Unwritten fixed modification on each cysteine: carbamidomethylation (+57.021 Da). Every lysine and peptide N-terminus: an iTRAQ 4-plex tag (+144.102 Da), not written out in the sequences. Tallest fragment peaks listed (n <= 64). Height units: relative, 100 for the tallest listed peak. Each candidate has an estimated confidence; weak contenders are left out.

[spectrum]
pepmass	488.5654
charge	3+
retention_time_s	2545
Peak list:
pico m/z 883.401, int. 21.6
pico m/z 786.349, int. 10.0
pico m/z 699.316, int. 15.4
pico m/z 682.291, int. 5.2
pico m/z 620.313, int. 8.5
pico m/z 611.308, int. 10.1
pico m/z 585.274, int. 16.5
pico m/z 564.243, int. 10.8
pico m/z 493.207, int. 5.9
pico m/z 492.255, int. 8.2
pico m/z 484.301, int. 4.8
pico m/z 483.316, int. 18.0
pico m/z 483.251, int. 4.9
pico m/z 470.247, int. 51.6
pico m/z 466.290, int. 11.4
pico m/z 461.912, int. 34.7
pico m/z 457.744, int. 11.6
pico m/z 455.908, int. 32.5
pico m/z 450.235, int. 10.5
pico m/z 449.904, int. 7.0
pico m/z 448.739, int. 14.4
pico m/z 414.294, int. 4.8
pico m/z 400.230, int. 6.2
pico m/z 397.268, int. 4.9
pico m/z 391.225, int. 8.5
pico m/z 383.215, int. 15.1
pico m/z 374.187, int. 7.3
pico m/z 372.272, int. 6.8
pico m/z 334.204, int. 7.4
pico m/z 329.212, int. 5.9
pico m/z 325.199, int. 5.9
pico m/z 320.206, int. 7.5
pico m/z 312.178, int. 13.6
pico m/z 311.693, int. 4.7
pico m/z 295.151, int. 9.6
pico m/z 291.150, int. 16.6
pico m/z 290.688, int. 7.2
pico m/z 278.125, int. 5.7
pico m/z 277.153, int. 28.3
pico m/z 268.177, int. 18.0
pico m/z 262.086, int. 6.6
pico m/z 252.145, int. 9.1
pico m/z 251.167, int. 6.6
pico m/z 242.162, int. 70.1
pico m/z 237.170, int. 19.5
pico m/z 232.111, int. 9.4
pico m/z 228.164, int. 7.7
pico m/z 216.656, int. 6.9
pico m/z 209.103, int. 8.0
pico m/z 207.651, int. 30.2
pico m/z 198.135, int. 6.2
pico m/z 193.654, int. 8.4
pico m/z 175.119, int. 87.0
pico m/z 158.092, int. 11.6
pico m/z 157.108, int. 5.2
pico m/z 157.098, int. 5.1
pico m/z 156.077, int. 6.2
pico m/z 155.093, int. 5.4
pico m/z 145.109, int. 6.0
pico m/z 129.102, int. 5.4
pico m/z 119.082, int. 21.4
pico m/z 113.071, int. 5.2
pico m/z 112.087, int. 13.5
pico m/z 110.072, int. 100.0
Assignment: LRS(+79.97)PSNDSAHR (secure, 99%)
Molecular formula: C53[13C]3H95N21[15N]O22P
Theoretical neutral mass: 1462.6800 Da
Precursor mass error: -3.8 ppm
Intensity explained: 65%
Bond coverage: 9 of 10
Protein match: Zinc finger CCCH domain-containing protein 13 (Zc3h13, E9Q784)
Neutral mass: 1462.674 Da
Interpreted peaks: 175.12 is y1, 312.18 is y2, 383.22 is y3, 470.25 is y4, 585.27 is y5, 699.32 is y6, 786.35 is y7, 883.40 is y8, 414.29 is b2, 207.65 is b2^2+, 291.15 is b3^2+, 157.11 is y1-H2O, 158.09 is y1-NH3, 295.15 is y2-NH3, 682.29 is y6-NH3, 397.27 is b2-NH3, 483.32 is b3-H3PO4, 242.16 is b3-H3PO4^2+, 290.69 is b4-H3PO4^2+, 334.20 is b5-H3PO4^2+, 374.19 is b5-H2O^2+, 391.23 is b6-H3PO4^2+, 448.74 is b7-H3PO4^2+, 492.26 is b8-H3PO4^2+, 455.91 is p-H3PO4^3+, 209.10 is AH internal, 110.07 is imm(H), 112.09 is imm(R-NH3), 145.11 is tag ion

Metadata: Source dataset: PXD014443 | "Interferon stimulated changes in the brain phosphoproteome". Source species: Mus musculus. Sample details: material: primary astrocytes; extract: singly phosphorylated peptides; fraction: 2. Enzyme: trypsin. Instrument for these spectra: Q Exactive.